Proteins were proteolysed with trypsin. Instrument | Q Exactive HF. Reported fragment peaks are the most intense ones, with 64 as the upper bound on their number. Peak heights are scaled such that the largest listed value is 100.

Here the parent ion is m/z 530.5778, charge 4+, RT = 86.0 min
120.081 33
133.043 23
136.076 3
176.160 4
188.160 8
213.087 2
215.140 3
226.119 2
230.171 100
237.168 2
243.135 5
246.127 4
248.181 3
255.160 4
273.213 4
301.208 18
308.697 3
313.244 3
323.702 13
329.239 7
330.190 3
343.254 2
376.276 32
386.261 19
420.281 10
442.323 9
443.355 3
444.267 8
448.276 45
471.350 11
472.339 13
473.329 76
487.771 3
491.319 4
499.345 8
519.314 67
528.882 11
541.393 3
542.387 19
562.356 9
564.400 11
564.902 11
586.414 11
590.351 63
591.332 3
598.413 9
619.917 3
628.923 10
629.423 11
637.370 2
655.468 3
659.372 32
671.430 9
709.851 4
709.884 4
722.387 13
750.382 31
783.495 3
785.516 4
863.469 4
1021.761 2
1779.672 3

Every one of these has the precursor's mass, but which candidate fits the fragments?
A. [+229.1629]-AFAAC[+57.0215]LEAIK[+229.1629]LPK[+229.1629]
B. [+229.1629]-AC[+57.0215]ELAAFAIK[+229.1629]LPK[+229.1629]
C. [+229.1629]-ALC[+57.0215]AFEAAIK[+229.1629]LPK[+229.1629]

Option A, [+229.1629]-AFAAC[+57.0215]LEAIK[+229.1629]LPK[+229.1629]. b and y ions with a match: 14 for A, 8 for B and 8 for C.

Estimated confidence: 0.99
Peak assignments: 120.081 (F immonium) | 133.043 (C(cam) immonium) | 215.140 (int LE-CO) | 230.171 (whole tag) | 237.168 (y_2^2) | 243.135 (int LE) | 273.213 (a_1) | 301.208 (b_1) | 376.276 (y_1) | 420.281 (a_2) | 443.355 (int IK[+229.1629]-CO) | 448.276 (b_2) | 471.350 (int IK[+229.1629]) | 472.339 (y_4^2) | 473.329 (y_2) | 491.319 (a_3) | 519.314 (b_3) | 528.882 (y_5^2) | 542.387 (int AIK[+229.1629]) | 562.356 (a_4) | 564.400 (y_6^2) | 564.902 (y_6^2+i) | 586.414 (y_3) | 590.351 (b_4) | 619.917 (y_7-H2O^2) | 628.923 (y_7^2) | 629.423 (y_7^2+i) | 655.468 (int AIK[+229.1629]L) | 671.430 (int EAIK[+229.1629]) | 722.387 (a_5) | 750.382 (b_5) | 863.469 (b_6)